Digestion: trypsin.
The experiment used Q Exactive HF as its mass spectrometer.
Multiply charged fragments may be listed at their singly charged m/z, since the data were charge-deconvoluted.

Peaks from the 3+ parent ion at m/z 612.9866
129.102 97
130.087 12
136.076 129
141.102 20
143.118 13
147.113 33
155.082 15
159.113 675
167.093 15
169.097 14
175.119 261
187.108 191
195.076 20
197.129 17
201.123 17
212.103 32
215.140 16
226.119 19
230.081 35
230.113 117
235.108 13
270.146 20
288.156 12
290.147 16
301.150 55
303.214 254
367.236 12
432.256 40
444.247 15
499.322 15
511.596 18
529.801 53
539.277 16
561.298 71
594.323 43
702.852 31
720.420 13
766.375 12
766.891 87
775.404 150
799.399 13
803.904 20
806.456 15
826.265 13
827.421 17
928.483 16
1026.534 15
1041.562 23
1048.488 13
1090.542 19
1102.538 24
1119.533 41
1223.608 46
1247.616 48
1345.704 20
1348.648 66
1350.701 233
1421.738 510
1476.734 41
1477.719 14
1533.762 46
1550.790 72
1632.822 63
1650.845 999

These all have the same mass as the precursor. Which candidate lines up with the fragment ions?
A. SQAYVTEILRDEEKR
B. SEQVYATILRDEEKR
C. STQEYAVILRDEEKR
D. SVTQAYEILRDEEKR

The answer is D.

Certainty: firm
Ion assignments: 136.076 (Imm-Y), 159.113 (a2), 169.097 (b2-H2O), 175.119 (y1), 187.108 (b2), 201.123 (int. VT), 212.103 (int. TQ-H2O), 230.113 (int. TQ), 235.108 (int. AY), 270.146 (b3-H2O), 288.156 (b3), 301.150 (int. TQA), 303.214 (y2), 432.256 (y3), 529.801 (y8++), 561.298 (y4), 594.323 (y9++), 766.891 (y12-NH3++), 775.404 (y12++), 928.483 (y7-NH3), 1041.562 (y8-NH3), 1350.701 (y10), 1421.738 (y11), 1632.822 (y13-H2O), 1650.845 (y13)